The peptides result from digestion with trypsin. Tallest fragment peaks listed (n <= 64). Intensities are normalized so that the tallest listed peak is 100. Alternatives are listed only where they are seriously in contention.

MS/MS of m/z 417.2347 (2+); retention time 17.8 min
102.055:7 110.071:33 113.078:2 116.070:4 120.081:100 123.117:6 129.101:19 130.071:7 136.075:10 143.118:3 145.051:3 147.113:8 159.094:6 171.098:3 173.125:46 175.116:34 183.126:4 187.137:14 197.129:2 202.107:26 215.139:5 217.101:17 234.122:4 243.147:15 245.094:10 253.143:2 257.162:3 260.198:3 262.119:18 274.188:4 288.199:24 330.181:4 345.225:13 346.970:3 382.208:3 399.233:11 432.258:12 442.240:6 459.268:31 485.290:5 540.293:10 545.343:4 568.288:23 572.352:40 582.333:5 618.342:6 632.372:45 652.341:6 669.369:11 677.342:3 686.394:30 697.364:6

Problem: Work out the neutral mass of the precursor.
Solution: Evaluating 2 × (m/z − 1.00728) gives 832.455 Da.

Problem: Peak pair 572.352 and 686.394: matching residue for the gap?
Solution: The separation is 114.042, consistent with asparagine (N) at residue mass 114.043.

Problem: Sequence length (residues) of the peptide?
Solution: The peptide is 7 residues long.

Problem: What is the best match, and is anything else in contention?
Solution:
  FNINAVR (0.99)

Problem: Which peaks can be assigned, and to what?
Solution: 274.188: y2, 345.225: y3, 459.268: y4, 572.352: y5, 686.394: y6, 262.119: b2, 257.162: y2-NH3, 442.240: y4-NH3, 669.369: y6-NH3, 245.094: b2-NH3, 234.122: a2, 120.081: immonium F

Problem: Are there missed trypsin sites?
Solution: Zero.

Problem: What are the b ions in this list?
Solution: b2.

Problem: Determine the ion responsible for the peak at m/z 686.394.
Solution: Assignment for m/z 686.394: y6, i.e. the last 6 residues (NINAVR), charge 1+.

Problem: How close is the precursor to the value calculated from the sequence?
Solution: Theory gives m/z 417.2350; the error is then -0.8 ppm.